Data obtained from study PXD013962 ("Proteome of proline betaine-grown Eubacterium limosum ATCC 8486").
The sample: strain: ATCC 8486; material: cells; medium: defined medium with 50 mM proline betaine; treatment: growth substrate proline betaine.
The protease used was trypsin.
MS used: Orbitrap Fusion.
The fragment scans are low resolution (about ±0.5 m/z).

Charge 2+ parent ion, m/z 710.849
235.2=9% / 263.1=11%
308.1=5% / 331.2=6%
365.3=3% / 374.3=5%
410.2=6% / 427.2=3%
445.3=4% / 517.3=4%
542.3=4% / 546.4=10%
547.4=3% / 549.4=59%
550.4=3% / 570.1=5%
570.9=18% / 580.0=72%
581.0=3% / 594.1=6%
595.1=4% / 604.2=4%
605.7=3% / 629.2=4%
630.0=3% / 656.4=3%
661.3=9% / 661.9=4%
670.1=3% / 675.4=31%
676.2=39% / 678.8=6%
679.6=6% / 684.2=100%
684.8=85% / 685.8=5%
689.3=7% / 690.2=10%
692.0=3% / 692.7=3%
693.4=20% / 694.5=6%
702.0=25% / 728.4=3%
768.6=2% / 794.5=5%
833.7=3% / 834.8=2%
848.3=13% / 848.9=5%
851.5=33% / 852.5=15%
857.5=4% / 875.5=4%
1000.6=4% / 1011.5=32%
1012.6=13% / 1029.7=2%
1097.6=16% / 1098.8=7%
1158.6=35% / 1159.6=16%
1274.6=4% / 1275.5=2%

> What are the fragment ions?
374.3 [y4], 445.3 [y5 +A], 546.4 [y6 +T], 693.4 [y7 +F], 794.5 [y8 +T], 851.5 [y9 +G], 1011.5 [y10 +C[Carbamidomethyl]], 1158.6 [y11 +F], 580.0 [y11^2+], 661.3 [y12^2+ +Y], 263.1 [b2 +VY], 410.2 [b3 +F], 570.1 [b4 +C[Carbamidomethyl]], 728.4 [b6 +GT], 875.5 [b7 +F], 1274.6 [b12], 427.2 [y5-H2O], 570.9 [y11-H2O^2+], 857.5 [b7-H2O], 235.2 [a2], 542.3 [a4], 702.0 [prec-H2O^2+], 547.4 [y6 13C], 694.5 [y7 13C], 852.5 [y9 13C], 1012.6 [y10 13C], 1159.6 [y11 13C], 1275.5 [b12 13C]

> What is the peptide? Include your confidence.
VYFC[Carbamidomethyl]GTFTAGGLK (secure, 99%)